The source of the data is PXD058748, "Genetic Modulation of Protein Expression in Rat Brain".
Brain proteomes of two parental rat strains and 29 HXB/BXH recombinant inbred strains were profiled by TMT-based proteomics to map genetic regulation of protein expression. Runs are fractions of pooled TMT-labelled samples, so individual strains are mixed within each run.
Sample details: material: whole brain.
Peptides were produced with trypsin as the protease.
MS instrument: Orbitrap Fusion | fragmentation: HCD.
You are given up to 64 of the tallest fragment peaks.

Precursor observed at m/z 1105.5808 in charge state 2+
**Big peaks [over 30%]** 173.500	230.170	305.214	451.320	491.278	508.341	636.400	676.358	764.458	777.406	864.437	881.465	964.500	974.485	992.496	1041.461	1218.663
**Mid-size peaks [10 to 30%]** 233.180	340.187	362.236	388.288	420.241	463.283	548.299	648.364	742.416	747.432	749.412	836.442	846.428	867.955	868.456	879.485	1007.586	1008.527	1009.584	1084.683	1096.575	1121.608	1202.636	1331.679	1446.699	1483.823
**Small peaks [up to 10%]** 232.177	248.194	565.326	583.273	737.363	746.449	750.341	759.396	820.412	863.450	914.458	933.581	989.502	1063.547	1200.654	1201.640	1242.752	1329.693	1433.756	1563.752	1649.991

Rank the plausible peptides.
(tmtpro)-GEGQTSQPLEDQQGK(tmtpro) (0.99)

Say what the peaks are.
tag ion (305.214), internal PLE (340.187), b1 (362.236), y1 (451.320), a2 (463.283), b2 (491.278), y2 (508.341), b3 (548.299), internal PLEDQ (583.273), y3 (636.400), a4 (648.364), b4 (676.358), y4-H2O (746.449), y4-NH3 (747.432), a5 (749.412), b5-H2O (759.396), y4 (764.458), b5 (777.406), a6 (836.442), b6-H2O (846.428), b6 (864.437), y5 (879.485), a7 (964.500), b7-H2O (974.485), b7 (992.496), y6 (1008.527), p-H2O++ (1096.575), y7 (1121.608), y8-H2O (1200.654), y8-NH3 (1201.640), b9 (1202.636), y8 (1218.663), y9-NH3 (1329.693), b10 (1331.679), y10 (1433.756), b11 (1446.699)

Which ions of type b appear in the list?
b1, b2, b3, b4, b5, b6, b7, b9, b10 and b11.

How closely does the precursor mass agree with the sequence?
The calculated m/z is 1105.5809, so the error is -0.1 ppm.

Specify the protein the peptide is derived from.
Pleckstrin homology domain-containing family M member 2 (Plekhm2, D4A932), residues 511 to 525; the same sequence is also encoded elsewhere (other genes: 1).